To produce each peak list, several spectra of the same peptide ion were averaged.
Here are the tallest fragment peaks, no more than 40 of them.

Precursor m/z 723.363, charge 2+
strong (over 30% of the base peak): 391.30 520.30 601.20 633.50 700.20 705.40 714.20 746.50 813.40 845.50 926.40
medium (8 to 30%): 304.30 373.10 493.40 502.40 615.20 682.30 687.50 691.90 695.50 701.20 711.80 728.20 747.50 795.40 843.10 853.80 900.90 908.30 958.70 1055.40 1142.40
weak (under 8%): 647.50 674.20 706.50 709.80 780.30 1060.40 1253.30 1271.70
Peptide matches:
1) Q(pyro)VADESSLIEMLK: good, 90%
Mods: cyclisation to pyroglutamate on Q1 | Calculated mass: 1444.7119 Da | Share of listed intensity explained: 57% | Protein match: Uncharacterized RING finger protein C32F12.07c (SPBC32F12.07c, O74371) | Position in protein: 124-136 | Order taken from the database: Q1-S7, M11-K13
Matched peaks: 391.30 y3; 520.30 y4; 633.50 y5; 746.50 y6; 700.20 b7; 813.40 b8; 926.40 b9; 1055.40 b10; 502.40 y4-H2O; 682.30 b7-H2O; 795.40 b8-H2O; 908.30 b9-H2O; 1271.70 a12; 714.20 precursor-H2O²⁺; 701.20 b7 13C; 747.50 y6 13C

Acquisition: The biological source of the sample is Schizosaccharomyces pombe. Fragmentation type: CID. MS2 resolution: low (0.5 m/z tolerance).